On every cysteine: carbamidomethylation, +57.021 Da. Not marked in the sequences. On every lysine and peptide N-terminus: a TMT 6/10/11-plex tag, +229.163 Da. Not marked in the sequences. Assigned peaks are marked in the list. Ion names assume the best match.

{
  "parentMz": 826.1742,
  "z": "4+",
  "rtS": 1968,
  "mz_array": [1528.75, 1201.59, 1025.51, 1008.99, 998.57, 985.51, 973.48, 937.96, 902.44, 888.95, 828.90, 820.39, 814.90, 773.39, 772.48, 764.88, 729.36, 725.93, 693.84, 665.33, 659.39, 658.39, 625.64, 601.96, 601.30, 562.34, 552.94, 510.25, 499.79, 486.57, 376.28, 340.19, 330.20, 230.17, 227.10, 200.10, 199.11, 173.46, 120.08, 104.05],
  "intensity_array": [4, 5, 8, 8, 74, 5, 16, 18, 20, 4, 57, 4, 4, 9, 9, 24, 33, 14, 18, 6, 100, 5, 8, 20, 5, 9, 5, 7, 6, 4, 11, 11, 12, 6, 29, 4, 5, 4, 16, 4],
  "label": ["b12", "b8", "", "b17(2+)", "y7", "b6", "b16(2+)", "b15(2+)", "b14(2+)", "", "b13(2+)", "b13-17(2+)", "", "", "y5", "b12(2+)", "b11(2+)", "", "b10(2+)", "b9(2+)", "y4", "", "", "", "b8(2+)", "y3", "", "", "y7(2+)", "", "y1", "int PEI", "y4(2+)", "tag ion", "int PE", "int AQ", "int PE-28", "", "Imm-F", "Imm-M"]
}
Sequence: TPHCFLTDQGAAQFAAAMGVPEIPGEK (confidence 0.99)
PTMs: only the fixed ones
Precursor mass error: -0.0 ppm
Matched intensity: 85%
Backbone bonds with an ion: 16 of 26
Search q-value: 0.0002
Organism: Homo sapiens
Neutral mass: 3300.668 Da
Residues whose order the peaks leave open: T1-L6, T7-D8, M18-V20, P21-E22, G25-E26

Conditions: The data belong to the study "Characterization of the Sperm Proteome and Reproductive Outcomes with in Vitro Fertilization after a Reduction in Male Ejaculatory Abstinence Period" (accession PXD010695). The sample is from Homo sapiens. Sample details: material: sperm from semen; clinical group: normal. The enzyme used for digestion was trypsin. Fragment spectra were generated by HCD and measured on Orbitrap Fusion.